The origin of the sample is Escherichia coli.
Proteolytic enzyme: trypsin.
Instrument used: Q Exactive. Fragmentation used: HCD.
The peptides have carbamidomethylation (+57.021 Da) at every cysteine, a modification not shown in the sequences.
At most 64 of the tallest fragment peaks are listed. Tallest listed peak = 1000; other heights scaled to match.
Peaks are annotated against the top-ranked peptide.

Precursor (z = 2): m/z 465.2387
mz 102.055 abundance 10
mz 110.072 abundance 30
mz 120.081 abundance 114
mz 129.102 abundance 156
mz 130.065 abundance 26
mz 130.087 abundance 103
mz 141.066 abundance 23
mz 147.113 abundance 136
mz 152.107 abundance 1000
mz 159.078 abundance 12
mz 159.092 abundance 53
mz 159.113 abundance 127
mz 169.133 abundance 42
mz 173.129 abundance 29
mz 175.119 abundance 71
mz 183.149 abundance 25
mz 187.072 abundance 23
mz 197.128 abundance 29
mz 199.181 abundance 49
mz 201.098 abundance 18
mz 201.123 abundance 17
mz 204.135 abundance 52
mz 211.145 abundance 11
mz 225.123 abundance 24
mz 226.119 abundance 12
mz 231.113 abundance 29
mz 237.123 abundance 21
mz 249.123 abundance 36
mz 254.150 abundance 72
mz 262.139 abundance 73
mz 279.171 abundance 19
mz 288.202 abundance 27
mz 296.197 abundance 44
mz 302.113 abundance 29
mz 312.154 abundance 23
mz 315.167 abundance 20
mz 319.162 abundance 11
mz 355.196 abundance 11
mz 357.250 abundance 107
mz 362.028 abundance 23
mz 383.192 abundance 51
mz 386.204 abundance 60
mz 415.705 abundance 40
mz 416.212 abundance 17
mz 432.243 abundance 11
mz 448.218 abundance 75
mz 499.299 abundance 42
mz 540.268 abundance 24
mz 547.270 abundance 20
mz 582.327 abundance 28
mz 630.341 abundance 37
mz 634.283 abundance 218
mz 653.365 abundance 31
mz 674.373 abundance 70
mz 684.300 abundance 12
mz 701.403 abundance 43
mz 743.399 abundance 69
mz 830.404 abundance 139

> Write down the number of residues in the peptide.
Peptide length = 7 residues.

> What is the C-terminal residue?
K = lysine.

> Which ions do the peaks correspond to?
634.283 is y(5), 129.102 is y(1)-H2O, 830.404 is y(6), 147.113 is y(1), 130.087 is y(1)-NH3, 448.218 is y(3), 262.139 is y(2), 159.092 is immonium W, 383.192 is int. K[Crotonyl]GE, 296.197 is b(2), 415.705 is y(6)^2, 279.171 is b(2)-NH3, 102.055 is immonium E

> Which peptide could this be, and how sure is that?
VK[Crotonyl]GEWDK (prob. 99%)